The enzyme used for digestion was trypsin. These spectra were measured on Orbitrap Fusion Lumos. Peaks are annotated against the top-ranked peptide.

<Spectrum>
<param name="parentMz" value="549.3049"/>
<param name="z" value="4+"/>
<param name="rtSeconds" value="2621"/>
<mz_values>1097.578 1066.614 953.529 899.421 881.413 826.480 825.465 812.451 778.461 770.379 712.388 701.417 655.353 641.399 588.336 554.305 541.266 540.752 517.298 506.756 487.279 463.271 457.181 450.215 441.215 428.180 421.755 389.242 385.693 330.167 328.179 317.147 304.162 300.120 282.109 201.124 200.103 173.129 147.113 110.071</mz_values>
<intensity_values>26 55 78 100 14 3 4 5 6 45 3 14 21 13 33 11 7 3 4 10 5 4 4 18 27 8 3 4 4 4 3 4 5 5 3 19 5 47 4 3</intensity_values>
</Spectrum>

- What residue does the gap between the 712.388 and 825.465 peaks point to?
  The residue mass of leucine or isoleucine (L/I) is 113.084, which matches the gap of 113.077.

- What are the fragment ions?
  110.071 is imm. H, 147.113 is y1, 282.109 is int(PSD-H2O), 300.120 is int(PSD), 389.242 is y3, 428.180 is int(PSDQ), 487.279 is b4, 517.298 is y4, 588.336 is y5, 701.417 is y6, 712.388 is b6, 812.451 is y7-NH3, 825.465 is b7, 953.529 is b8, 1066.614 is b9

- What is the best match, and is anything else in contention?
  {"IVHHPQIQIPSDQIAQLEK": "99%"}

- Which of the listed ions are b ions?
  b4, b6, b7, b8 and b9.